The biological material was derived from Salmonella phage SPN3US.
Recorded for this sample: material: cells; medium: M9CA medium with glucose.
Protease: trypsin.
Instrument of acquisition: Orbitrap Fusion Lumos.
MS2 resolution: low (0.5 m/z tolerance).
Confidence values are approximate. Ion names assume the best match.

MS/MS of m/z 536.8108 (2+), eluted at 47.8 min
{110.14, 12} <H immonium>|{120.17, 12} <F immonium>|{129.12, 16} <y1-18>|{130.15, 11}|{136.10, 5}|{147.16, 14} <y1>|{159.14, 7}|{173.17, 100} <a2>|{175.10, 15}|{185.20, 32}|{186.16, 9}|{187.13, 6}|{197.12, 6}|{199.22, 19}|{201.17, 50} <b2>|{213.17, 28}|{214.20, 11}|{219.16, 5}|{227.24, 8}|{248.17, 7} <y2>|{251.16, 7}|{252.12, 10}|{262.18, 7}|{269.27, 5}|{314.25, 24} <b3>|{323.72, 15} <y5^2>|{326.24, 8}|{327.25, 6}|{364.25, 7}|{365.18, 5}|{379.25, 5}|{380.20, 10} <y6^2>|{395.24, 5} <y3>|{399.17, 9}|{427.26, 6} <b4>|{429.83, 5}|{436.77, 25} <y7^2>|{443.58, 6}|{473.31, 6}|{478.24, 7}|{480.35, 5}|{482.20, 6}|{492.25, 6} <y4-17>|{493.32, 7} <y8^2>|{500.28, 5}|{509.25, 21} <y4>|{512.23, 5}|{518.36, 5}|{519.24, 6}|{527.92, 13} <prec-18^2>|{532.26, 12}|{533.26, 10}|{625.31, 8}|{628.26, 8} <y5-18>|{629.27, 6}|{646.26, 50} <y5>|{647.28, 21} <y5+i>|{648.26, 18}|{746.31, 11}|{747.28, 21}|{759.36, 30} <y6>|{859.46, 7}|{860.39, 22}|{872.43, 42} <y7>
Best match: SILIHNFTK - near certain
Share of listed intensity explained: 55% | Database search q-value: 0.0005 | Source protein: Uncharacterized protein (SPN3US_0162, G5DEQ5) | Taxon: Salmonella phage